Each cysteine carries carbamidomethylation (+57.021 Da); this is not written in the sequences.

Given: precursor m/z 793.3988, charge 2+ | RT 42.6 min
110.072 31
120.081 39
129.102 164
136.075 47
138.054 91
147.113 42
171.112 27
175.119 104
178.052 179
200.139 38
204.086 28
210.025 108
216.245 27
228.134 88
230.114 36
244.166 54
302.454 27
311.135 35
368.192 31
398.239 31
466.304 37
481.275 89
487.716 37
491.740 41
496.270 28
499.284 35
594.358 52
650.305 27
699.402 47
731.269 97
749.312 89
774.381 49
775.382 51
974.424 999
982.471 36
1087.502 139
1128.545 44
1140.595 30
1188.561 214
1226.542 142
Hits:
* LGVQTLPQTCDEPK [almost certain, 99%]
Mods: only the fixed ones; Chemical formula: C67H112N18O24S; Calculated monoisotopic mass: 1584.7818 Da; Matched intensity: 64%; Bonds covered: 7 of 13; Organism: Homo sapiens; Specificity: one end was not made by the enzyme
Assigned peaks: 129.102 (y1-18); 147.113 (y1); 171.112 (b2); 200.139 (internal VQ-28); 228.134 (internal VQ); 230.114 (internal QT); 244.166 (y2); 398.239 (b4); 481.275 (b5-18); 487.716 (y8^2); 499.284 (b5); 594.358 (b6-18); 650.305 (y11-17^2); 731.269 (internal PQTCDE); 749.312 (y6); 974.424 (y8); 1087.502 (y9); 1188.561 (y10)

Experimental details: Taxon: Homo sapiens. Sample conditions: material: depleted plasma; treatment: adalimumab; clinical group: axial spondyloarthritis, non-responder. The protease here was trypsin. Instrument of acquisition: Q Exactive HF.